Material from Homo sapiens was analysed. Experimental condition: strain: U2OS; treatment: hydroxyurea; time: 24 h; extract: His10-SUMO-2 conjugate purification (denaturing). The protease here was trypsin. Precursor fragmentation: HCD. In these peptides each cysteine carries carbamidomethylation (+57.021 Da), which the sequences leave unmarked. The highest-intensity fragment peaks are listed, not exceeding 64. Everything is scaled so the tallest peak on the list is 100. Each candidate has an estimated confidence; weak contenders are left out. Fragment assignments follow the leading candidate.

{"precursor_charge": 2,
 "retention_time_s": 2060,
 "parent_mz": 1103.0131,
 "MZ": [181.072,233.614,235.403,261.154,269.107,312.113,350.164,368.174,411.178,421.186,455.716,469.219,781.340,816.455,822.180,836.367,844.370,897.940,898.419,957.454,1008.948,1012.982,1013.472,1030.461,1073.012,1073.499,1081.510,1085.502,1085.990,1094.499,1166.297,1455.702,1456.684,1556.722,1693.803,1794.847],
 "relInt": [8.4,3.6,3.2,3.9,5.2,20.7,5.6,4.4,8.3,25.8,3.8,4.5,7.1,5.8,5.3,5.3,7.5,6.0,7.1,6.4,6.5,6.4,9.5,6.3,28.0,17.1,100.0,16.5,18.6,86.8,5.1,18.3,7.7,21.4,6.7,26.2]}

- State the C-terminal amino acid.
  Lysine, K.

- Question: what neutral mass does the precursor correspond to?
  2204.012 Da = 2 × (m/z − 1.00728).

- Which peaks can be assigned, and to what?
  m/z 261.154: y2
m/z 421.186: y3
m/z 781.340: y6
m/z 1455.702: y12
m/z 1556.722: y13
m/z 1693.803: y14
m/z 1794.847: y15
m/z 897.940: y15²⁺
m/z 1012.982: y17²⁺
m/z 181.072: b1
m/z 312.113: b2
m/z 411.178: b3
m/z 836.367: b14²⁺
m/z 1094.499: p-NH3²⁺

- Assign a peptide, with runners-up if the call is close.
  1. (+43.01)-HMVTHTGVRAYQCSICNK (99%)

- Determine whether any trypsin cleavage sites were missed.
  1 left uncut: after R9.

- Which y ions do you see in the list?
  y2, y3, y6, y12, y13, y14, y15 and y17.

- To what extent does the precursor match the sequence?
  By calculation the m/z is 1103.0091, which means an error of +3.6 ppm.